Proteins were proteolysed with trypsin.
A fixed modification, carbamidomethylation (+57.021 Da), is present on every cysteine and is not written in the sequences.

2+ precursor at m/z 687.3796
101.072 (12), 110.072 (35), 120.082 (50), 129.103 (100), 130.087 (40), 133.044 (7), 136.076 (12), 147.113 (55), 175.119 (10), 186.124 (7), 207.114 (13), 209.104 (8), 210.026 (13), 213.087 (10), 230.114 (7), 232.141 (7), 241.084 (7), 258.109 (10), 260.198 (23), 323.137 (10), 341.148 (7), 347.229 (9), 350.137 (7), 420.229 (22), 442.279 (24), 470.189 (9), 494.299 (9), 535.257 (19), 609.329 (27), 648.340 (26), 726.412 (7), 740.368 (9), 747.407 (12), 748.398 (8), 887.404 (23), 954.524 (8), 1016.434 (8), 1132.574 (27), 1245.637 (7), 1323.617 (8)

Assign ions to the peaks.
147.113 y1 +K, 260.198 y2 +L, 420.229 y3 +C, 535.257 y4 +D, 648.340 y5 +L, 747.407 y6 +V, 1132.574 y9 +EQQ, 1245.637 y10 +L, 726.412 b6, 954.524 b8 +LD, 129.103 y1-H2O, 130.087 y1-NH3, 609.329 b5-H2O, 101.072 immonium Q, 133.044 immonium C(cam)

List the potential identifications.
  KLEQQVLDCLK | very strong, 99%
Apparently also in the isolation window: ETQEM(+15.99)MDFSIK, charge 2, m/z 687.80; its peaks: 347.229 y3, 494.299 y4, 740.368 y6, 887.404 y7